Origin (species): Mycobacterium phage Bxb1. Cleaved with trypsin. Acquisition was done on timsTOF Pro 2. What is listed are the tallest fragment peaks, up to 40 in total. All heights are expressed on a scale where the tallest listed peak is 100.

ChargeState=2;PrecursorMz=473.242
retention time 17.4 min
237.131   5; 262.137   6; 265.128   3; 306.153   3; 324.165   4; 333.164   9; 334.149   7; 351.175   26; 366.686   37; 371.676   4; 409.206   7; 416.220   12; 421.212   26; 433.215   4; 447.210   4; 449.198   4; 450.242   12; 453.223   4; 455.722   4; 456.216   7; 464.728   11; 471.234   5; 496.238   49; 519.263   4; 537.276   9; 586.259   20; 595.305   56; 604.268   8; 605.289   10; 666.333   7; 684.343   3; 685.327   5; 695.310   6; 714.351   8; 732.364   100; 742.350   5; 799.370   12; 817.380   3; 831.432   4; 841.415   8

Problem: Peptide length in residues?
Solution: Peptide length = 8 residues.

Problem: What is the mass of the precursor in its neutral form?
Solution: In daltons, 944.469, from (m/z − 1.00728) × 2.

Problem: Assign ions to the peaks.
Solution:
732.364  y6
595.305  y5
496.238  y4
366.686  y6++
351.175  b3
450.242  b4
799.370  b7
416.220  y7++
464.728  p-NH3++
333.164  b3-H2O
537.276  b5
714.351  y6-H2O
409.206  y3
666.333  b6-H2O
334.149  b3-NH3
262.137  y2
237.131  VH internal
471.234  HVSF internal
449.198  VSFD internal
831.432  y7
519.263  b5-H2O
324.165  HVS internal
433.215  b4-NH3
684.343  b6
306.153  HVS-H2O internal

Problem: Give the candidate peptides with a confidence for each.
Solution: NVHVSFDK - 99%

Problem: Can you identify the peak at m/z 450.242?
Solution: At m/z 450.242 the ion is b4, which denotes the first 4 residues (NVHV), charge 1+.

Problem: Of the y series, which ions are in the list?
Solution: y2, y3, y4, y5, y6 and y7.

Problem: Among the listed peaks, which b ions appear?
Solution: b3, b4, b5, b6 and b7.